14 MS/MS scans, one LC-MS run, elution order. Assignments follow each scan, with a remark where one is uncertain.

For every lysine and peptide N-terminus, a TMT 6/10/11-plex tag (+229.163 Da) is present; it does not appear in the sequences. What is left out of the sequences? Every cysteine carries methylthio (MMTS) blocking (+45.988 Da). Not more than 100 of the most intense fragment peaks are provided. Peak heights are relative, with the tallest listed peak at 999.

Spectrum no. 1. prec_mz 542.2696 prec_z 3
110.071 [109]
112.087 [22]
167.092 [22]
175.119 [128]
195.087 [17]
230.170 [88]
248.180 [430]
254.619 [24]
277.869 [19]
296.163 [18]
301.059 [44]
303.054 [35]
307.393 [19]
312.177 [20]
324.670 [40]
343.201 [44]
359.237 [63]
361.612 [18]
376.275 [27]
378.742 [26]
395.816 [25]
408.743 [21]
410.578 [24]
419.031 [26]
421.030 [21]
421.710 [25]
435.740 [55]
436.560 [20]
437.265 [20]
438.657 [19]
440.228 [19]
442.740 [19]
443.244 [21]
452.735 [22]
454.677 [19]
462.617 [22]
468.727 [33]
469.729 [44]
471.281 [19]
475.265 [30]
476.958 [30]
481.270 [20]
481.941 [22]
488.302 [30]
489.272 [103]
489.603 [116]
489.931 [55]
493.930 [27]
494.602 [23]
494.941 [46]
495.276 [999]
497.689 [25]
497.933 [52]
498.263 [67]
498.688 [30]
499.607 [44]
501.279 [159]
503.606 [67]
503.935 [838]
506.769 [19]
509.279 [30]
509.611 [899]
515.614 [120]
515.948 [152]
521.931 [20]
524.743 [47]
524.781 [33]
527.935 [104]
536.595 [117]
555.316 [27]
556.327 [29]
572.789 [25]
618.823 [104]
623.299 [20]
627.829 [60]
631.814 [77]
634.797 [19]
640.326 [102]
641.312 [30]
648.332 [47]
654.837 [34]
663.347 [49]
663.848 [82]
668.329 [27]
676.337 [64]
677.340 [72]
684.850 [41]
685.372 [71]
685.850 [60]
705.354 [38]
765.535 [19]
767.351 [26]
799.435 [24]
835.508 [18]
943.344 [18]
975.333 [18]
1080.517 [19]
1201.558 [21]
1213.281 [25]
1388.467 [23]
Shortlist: not identified

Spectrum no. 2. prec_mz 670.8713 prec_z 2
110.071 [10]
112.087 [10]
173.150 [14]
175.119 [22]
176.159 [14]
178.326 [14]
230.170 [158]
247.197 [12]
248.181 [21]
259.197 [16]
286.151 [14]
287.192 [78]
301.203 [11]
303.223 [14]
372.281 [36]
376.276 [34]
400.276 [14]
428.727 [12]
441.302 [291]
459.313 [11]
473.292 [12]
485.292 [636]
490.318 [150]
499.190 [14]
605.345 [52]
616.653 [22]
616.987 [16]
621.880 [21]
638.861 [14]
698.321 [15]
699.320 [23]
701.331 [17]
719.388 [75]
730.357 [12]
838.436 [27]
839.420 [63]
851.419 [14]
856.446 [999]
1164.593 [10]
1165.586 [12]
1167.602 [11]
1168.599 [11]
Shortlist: no reliable match

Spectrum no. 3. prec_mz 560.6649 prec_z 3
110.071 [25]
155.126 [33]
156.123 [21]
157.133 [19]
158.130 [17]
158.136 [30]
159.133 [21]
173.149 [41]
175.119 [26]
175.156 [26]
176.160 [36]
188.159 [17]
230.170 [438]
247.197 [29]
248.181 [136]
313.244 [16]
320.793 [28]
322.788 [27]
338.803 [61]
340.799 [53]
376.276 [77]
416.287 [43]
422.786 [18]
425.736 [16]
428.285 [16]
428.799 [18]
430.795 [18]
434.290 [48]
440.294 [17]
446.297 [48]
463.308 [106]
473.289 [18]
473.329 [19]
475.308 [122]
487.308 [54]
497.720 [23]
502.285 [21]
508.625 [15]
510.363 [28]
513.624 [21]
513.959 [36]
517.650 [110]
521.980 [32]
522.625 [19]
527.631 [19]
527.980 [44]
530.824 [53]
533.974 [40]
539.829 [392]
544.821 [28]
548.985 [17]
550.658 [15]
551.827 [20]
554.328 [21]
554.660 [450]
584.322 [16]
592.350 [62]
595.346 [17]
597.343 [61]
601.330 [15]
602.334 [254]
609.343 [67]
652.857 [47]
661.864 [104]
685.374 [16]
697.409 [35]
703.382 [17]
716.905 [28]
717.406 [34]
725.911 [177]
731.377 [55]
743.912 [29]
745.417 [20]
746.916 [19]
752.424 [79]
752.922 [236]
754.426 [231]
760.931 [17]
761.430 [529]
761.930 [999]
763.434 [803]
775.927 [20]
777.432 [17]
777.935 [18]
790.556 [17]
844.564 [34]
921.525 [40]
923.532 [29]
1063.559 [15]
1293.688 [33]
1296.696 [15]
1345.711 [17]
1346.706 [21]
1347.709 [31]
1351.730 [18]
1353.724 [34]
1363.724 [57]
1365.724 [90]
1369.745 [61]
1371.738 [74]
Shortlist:
* SEREKESK (30%)
Matched peaks: 230.170 is tag ion, 376.276 is y1, 463.308 is y2, 475.308 is y4²⁺, 530.824 is y5-H2O²⁺, 539.829 is y5²⁺, 544.821 is b5²⁺, 554.660 is p-H2O³⁺, 592.350 is y3, 602.334 is b3, 609.343 is b6²⁺, 652.857 is b7²⁺, 703.382 is internal EKES, 731.377 is b4

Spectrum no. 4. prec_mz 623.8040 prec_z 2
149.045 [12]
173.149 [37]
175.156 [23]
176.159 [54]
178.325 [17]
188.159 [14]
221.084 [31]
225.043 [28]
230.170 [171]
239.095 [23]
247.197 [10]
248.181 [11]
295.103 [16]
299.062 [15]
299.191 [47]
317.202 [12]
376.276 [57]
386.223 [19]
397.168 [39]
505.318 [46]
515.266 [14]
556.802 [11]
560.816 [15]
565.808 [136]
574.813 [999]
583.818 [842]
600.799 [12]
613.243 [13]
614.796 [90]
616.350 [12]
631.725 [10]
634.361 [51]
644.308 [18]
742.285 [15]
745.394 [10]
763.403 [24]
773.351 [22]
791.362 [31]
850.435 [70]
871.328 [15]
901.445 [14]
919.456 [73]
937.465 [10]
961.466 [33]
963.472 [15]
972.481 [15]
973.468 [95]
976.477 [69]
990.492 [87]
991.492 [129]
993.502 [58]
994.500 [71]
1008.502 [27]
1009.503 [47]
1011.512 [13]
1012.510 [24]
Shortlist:
* S[Phospho]SEGNSK (25%)
Matched peaks: 376.276 is y1, 386.223 is b2-H3PO4, 397.168 is b1, 515.266 is b3-H3PO4, 574.813 is p-H3PO4²⁺, 613.243 is b3, 614.796 is p-H2O²⁺, 616.350 is y4-H2O, 634.361 is y4, 745.394 is y5-H2O, 763.403 is y5, 773.351 is b6-H3PO4, 850.435 is y6, 871.328 is b6

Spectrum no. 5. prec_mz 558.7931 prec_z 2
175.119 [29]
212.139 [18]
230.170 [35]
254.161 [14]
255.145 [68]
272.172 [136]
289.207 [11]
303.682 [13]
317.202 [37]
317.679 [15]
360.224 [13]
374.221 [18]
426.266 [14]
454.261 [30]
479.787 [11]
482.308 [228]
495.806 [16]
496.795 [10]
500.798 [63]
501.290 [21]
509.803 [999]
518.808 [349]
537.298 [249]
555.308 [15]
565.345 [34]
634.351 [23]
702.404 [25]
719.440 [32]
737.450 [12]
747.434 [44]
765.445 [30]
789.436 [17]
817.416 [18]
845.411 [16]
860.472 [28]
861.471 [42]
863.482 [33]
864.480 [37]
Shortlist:
* SHT[Phospho]PIPR (95%)
Matched peaks: 175.119 is y1, 230.170 is tag ion, 254.161 is y2-H2O, 255.145 is y2-NH3, 272.172 is y2, 289.207 is a1, 317.202 is b1, 317.679 is b4-H3PO4²⁺, 374.221 is b5-H3PO4²⁺, 426.266 is a2, 454.261 is b2, 482.308 is y4, 509.803 is p-H3PO4²⁺, 537.298 is b3-H3PO4, 565.345 is y5-H3PO4, 634.351 is b4-H3PO4, 702.404 is y6-H3PO4, 747.434 is b5-H3PO4, 817.416 is a5, 845.411 is b5

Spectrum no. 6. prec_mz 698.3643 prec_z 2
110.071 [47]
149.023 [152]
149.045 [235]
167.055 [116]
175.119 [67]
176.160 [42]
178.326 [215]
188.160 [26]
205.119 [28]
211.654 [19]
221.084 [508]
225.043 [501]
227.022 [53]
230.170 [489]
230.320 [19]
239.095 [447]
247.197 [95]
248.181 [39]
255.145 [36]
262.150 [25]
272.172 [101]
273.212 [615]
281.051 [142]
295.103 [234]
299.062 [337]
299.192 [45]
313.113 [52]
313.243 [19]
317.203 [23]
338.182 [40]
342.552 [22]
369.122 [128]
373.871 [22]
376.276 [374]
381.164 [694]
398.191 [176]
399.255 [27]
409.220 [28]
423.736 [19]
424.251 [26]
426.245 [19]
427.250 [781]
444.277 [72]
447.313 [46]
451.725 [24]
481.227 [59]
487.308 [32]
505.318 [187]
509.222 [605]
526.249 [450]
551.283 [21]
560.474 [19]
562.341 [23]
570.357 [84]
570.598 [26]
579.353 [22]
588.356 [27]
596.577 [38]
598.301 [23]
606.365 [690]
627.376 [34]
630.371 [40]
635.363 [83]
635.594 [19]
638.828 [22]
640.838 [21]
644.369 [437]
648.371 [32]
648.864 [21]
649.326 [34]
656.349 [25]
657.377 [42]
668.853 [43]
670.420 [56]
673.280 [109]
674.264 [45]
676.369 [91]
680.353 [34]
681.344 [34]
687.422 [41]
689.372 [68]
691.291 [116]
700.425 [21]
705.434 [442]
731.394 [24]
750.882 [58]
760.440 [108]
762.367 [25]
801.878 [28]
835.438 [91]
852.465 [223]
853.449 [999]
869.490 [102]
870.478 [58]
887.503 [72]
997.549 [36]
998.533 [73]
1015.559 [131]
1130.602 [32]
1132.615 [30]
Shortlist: no confident match

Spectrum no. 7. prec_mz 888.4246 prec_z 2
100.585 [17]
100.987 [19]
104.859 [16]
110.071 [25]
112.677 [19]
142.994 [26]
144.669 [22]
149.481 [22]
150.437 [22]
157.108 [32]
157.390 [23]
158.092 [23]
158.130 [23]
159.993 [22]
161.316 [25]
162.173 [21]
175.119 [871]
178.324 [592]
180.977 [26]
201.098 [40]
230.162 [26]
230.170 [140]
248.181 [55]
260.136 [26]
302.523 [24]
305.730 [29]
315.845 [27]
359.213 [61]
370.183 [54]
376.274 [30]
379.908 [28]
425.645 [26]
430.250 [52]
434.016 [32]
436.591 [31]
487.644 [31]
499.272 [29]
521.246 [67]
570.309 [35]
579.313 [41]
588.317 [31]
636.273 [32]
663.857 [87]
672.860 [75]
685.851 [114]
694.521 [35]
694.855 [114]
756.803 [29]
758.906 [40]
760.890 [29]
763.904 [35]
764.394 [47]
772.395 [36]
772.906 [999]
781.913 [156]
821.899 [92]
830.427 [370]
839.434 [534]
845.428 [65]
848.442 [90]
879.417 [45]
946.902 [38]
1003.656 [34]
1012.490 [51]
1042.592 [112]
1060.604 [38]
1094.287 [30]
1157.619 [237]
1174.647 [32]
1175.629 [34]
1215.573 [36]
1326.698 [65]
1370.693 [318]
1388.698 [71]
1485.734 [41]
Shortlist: not identified

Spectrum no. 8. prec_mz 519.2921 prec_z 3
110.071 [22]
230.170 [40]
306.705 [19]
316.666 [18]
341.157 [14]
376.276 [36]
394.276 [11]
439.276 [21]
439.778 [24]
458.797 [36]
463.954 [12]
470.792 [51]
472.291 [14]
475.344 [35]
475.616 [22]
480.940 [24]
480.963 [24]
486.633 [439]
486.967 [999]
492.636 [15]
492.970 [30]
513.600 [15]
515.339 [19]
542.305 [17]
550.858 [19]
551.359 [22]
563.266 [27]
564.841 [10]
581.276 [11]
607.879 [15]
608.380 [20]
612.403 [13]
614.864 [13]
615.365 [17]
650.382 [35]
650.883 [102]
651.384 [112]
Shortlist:
* TKVEIANS[Phospho]R (50%)
Matched peaks: 230.170 is tag ion, 394.276 is b3²⁺, 458.797 is b4²⁺, 486.633 is p-H3PO4³⁺, 515.339 is b5²⁺, 542.305 is y5-H3PO4, 550.858 is b6²⁺, 551.359 is b6²⁺ isotope, 607.879 is b7²⁺, 608.380 is b7²⁺ isotope

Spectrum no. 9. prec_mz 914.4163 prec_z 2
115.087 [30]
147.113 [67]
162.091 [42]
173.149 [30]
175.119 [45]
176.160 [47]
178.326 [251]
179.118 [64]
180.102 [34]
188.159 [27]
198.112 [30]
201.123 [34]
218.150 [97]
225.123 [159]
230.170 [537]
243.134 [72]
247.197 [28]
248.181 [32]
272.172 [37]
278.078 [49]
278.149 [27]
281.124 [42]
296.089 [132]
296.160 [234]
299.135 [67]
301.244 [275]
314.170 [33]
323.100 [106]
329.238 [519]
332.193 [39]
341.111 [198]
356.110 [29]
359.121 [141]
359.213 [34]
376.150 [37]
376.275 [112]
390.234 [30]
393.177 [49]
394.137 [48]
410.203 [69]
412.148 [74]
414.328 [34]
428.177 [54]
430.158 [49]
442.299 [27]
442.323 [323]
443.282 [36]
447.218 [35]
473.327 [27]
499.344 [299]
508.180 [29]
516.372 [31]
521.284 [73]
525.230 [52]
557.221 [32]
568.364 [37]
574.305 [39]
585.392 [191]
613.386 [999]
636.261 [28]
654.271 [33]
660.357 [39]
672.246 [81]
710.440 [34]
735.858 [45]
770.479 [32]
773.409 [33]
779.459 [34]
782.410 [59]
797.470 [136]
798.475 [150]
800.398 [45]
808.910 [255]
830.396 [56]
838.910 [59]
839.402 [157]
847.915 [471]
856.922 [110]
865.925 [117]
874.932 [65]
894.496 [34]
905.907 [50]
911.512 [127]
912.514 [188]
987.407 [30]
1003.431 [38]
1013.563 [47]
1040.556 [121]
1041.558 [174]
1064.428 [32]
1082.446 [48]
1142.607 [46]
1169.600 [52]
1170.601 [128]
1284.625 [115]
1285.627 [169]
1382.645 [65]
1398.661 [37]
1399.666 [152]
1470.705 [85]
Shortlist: unassigned

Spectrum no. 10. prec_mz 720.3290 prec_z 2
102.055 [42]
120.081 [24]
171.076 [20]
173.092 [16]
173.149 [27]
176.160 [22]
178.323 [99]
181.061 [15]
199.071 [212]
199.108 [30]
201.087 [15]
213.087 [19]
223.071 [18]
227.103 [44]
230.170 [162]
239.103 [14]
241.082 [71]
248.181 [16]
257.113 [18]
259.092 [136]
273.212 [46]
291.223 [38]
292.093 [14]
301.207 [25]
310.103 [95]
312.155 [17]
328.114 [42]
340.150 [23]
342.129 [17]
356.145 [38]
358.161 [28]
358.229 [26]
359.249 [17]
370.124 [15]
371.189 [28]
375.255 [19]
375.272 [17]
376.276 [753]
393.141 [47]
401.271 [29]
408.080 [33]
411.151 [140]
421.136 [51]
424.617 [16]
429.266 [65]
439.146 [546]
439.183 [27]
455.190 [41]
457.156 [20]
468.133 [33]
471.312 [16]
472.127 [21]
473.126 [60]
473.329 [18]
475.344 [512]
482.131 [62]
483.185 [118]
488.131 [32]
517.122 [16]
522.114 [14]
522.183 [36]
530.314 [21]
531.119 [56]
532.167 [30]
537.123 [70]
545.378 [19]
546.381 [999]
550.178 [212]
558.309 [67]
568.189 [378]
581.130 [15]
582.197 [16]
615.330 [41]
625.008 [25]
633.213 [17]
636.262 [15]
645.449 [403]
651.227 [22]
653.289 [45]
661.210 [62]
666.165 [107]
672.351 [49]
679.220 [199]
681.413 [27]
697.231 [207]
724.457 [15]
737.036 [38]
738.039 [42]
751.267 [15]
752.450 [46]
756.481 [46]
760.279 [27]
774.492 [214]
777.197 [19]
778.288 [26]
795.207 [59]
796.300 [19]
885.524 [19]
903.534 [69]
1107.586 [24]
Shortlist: unknown

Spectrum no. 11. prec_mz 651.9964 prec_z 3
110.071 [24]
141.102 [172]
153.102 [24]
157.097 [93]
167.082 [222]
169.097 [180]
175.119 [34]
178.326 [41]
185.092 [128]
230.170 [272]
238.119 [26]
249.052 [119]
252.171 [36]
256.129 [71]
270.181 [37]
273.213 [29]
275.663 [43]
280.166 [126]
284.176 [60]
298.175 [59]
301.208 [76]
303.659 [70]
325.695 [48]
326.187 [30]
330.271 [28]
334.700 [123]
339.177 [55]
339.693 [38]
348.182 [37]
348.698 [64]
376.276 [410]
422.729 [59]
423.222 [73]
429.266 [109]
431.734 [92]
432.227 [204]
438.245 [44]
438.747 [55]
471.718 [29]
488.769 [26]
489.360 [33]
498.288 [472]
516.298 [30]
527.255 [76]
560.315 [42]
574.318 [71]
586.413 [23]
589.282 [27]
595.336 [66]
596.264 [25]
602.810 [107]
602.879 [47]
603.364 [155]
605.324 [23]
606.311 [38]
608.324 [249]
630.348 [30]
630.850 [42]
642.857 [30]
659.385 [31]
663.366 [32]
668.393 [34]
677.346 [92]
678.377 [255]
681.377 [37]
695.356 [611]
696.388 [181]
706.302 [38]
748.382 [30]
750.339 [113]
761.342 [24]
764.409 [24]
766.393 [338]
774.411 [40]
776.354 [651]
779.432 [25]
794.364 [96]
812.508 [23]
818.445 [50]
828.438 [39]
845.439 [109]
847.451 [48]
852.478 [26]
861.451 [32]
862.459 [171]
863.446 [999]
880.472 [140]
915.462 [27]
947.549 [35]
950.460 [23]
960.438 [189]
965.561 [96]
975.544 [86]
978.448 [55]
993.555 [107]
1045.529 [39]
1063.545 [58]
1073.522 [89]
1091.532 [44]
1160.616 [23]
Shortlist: unassigned

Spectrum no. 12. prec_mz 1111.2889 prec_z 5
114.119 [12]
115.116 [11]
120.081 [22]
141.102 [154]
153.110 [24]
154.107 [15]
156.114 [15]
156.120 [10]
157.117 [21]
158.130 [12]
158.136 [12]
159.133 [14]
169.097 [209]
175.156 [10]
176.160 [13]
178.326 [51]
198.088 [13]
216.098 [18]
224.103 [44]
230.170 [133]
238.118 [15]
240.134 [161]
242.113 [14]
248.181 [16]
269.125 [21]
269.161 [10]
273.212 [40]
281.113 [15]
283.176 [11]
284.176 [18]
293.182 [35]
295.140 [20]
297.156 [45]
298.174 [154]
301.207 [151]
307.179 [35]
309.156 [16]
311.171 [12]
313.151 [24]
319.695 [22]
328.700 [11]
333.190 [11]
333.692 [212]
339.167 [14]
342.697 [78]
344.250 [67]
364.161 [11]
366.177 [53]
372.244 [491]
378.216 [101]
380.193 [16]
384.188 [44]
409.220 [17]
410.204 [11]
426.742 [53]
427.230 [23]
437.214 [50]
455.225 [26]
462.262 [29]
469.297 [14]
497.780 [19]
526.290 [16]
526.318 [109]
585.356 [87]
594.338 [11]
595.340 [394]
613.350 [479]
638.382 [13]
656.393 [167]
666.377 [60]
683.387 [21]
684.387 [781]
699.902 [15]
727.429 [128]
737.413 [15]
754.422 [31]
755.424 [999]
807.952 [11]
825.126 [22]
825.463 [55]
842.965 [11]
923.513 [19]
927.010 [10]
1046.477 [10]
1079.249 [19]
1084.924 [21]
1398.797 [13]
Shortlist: no confident match

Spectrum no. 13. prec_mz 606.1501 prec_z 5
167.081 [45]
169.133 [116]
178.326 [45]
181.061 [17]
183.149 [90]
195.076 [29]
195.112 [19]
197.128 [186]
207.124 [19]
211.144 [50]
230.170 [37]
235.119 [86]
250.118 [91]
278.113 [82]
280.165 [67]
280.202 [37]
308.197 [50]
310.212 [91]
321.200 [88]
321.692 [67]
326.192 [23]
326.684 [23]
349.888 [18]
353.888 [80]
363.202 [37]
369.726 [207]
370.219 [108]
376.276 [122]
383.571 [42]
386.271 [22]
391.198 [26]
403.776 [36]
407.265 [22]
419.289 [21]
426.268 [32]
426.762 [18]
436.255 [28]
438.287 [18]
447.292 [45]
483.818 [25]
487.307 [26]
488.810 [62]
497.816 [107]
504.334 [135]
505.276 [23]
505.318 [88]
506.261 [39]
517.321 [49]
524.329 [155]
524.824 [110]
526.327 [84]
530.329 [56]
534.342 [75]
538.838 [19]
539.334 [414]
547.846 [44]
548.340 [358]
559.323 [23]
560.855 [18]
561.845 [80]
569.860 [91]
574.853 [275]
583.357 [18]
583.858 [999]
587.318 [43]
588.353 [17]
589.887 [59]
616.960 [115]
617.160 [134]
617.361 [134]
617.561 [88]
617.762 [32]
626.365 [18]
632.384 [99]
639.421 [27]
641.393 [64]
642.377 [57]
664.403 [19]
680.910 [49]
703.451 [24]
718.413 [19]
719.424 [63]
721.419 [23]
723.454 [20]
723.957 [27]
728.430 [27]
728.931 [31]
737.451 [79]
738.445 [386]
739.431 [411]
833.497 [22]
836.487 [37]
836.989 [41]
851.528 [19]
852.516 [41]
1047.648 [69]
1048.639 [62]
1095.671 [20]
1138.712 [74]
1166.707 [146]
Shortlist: no peptide assigned

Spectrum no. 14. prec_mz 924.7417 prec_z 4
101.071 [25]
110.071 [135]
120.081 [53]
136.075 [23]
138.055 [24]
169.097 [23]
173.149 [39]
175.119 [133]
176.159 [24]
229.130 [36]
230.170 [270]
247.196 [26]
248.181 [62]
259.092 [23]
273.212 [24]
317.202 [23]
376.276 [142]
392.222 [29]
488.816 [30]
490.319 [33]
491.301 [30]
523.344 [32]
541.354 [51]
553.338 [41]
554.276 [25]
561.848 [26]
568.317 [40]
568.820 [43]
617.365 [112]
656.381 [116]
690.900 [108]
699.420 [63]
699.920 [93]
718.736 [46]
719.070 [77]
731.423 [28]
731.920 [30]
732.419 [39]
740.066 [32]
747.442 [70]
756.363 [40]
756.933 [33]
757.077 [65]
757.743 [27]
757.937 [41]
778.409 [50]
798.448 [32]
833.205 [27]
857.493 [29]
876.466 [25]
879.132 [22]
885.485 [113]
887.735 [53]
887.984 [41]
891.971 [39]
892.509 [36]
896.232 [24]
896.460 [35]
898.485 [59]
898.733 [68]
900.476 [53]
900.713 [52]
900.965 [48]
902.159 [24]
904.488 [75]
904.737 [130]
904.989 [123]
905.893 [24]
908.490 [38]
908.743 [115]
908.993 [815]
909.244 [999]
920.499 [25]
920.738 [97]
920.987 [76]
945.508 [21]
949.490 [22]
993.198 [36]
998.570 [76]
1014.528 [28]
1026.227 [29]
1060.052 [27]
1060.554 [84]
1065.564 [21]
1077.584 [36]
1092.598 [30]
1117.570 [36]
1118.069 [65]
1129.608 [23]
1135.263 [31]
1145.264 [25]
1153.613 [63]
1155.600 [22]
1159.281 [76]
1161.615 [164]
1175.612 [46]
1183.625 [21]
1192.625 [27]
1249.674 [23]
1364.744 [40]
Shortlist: not identified

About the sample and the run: Organism(s): Mus musculus. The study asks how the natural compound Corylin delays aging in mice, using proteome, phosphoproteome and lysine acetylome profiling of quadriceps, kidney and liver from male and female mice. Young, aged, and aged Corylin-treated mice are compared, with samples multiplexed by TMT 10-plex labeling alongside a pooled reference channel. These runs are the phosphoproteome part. Tissue proteins extracted, trypsin digested, TMT 10-plex labeled and pooled; acetyl-lysine immunoaffinity enrichment, then TiO2 phosphopeptide enrichment of flow-through; 2D nanoLC-MS/MS on Dionex UltiMate 3000 with Orbitrap Fusion Lumos, MS2 quantification. Sample details: strain: C57BL/6J; material: quadriceps muscle; extract: TiO2 phosphopeptide enrichment (acetyl-lysine flow-through); sex: male; mixed groups: young, aged, aged + Corylin, pooled reference. Proteolytic enzyme: trypsin. Measurements were performed with Orbitrap Fusion Lumos as the instrument.